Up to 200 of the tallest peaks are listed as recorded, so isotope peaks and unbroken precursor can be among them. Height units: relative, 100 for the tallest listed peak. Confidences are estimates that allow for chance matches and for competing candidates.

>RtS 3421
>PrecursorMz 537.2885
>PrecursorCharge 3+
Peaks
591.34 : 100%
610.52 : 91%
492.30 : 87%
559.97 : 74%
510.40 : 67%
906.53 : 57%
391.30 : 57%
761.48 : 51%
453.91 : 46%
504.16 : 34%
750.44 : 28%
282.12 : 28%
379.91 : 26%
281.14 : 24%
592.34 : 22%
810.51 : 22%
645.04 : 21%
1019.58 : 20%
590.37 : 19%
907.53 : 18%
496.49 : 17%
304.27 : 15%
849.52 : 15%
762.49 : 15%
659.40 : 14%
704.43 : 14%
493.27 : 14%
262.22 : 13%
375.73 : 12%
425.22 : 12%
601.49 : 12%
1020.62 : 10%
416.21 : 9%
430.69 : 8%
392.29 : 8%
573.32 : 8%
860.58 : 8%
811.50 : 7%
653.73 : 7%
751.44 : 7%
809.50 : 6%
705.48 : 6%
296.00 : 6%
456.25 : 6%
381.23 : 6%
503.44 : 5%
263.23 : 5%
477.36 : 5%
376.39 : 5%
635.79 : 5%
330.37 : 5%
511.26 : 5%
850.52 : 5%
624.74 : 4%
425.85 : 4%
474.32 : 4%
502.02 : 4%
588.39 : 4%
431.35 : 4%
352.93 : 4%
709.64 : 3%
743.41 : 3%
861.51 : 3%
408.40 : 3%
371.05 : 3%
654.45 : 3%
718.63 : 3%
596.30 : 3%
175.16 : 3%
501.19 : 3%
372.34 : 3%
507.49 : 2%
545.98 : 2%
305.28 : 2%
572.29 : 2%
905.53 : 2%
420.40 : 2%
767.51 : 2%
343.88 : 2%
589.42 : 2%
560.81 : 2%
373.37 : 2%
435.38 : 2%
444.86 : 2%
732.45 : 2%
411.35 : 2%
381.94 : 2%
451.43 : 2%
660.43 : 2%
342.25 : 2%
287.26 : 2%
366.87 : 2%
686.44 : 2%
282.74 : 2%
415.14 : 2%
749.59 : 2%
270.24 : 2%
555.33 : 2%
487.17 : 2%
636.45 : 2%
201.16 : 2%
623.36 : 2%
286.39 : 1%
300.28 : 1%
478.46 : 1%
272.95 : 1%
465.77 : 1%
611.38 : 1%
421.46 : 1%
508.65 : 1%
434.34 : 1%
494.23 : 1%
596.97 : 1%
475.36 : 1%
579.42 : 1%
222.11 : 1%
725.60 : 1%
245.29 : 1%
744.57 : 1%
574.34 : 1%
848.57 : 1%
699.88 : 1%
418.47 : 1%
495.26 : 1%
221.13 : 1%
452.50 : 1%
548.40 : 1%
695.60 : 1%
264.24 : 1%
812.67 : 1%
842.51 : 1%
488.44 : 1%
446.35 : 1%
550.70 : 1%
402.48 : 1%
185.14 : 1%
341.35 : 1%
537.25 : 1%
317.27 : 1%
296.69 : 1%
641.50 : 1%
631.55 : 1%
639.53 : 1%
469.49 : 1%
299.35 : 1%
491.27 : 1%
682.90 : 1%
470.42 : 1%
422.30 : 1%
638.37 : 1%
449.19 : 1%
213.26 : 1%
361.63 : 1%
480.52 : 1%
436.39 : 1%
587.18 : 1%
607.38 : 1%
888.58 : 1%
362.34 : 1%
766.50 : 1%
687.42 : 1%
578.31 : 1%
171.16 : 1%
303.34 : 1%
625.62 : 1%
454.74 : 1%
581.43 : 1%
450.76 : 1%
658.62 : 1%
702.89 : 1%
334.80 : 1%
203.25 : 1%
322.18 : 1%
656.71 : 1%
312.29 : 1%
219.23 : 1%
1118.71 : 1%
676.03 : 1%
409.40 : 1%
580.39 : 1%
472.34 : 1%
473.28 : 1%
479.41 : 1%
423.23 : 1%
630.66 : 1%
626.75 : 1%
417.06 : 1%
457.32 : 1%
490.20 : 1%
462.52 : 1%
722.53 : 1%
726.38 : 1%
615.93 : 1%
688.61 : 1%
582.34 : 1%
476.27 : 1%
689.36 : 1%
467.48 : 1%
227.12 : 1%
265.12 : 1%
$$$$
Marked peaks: 175.16 -> y1+ +R; 304.27 -> y2+ +E; 391.30 -> y3+ +S; 492.30 -> y4+ +T; 591.34 -> y5+ +V; 704.43 -> y6+ +I; 352.93 -> y6++; 761.48 -> y7+ +G; 381.23 -> y7++; 860.58 -> y8+ +V; 430.69 -> y8++; 420.40 -> b1+ +(itraq8)-D; 477.36 -> b2+ +G; 590.37 -> b3+ +L; 750.44 -> b4+ +C(cam); 375.73 -> b4++; 849.52 -> b5+ +V; 906.53 -> b6+ +G; 453.91 -> b6++; 1019.58 -> b7+ +I; 510.40 -> b7++; 559.97 -> b8++ +V; 610.52 -> b9++ +T; 474.32 -> y4-H2O+; 573.32 -> y5-H2O+; 732.45 -> b4-H2O+; 601.49 -> b9-H2O++; 645.04 -> b10-H2O++; 475.36 -> y4-H2O+ isotope; 478.46 -> b2+ isotope; 493.27 -> y4+ isotope; 574.34 -> y5-H2O+ isotope; 592.34 -> y5+ isotope; 705.48 -> y6+ isotope; 751.44 -> b4+ isotope; 762.49 -> y7+ isotope; 850.52 -> b5+ isotope; 861.51 -> y8+ isotope; 907.53 -> b6+ isotope
Leading candidate: (itraq8)-DGLC(cam)VGIVTSER 99%
Modified residues: an iTRAQ 8-plex tag on the N-terminus and carbamidomethylation on C4; Share of listed intensity explained: 66%; Bond coverage: 11 of 11; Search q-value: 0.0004; Order taken from the database: none

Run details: Derived from Rattus rattus. Proteolysis was carried out with trypsin. The instrument was LTQ Orbitrap Velos, and the fragmentation method was CID. Fragment m/z values are accurate only to about 0.5.